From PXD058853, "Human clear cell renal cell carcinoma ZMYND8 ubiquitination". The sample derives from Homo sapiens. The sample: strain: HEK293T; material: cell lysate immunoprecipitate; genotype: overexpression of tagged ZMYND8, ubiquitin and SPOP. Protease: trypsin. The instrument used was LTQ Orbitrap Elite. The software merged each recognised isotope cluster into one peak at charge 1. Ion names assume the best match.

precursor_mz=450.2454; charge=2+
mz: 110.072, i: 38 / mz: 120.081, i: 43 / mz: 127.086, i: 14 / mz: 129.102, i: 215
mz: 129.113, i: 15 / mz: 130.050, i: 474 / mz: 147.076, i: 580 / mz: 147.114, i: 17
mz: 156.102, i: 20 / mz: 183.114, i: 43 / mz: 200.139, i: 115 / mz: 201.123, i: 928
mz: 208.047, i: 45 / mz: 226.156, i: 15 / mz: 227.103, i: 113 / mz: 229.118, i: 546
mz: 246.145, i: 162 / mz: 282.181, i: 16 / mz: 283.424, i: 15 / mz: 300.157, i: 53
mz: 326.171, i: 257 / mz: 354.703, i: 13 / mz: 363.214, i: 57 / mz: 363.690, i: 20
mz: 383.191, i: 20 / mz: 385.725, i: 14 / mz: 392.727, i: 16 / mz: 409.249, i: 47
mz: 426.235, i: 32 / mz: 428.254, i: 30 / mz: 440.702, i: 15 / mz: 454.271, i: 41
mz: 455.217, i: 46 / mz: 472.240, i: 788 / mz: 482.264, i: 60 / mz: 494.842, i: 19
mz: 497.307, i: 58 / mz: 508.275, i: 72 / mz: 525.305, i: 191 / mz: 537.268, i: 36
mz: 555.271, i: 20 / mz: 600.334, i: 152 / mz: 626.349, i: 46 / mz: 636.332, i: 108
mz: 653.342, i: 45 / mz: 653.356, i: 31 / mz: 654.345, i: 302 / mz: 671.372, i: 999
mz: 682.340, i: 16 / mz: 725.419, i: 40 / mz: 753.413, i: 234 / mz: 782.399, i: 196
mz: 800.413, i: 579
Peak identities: y1 +Q (147.08), y2 +V (246.15), y4 +PE (472.24), y5 +K (600.33), y6 +A (671.37), y7 +E (800.41), b2 +VE (229.12), b3 +A (300.16), b4 +K (428.25), b5 +P (525.31), b6 +E (654.35), b7 +V (753.41), y1-NH3 (130.05), y4-NH3 (455.22), y6-H2O (653.36), y7-H2O (782.40), b5-NH3 (508.28), b6-H2O (636.33), a2 (201.12), a5 (497.31), a6 (626.35), a7 (725.42), int(AK) (200.14), int(KP) (226.16), int(PE) (227.10), int(PEV) (326.17), int(EAKP) (426.24)
Best hit: VEAKPEVQ, confident, 99%
Modified residues: none | Theoretical neutral mass: 898.4760 Da | Share of listed intensity explained: 89% | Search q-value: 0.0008 | Organism: Homo sapiens | Precursor neutral mass: 898.476 Da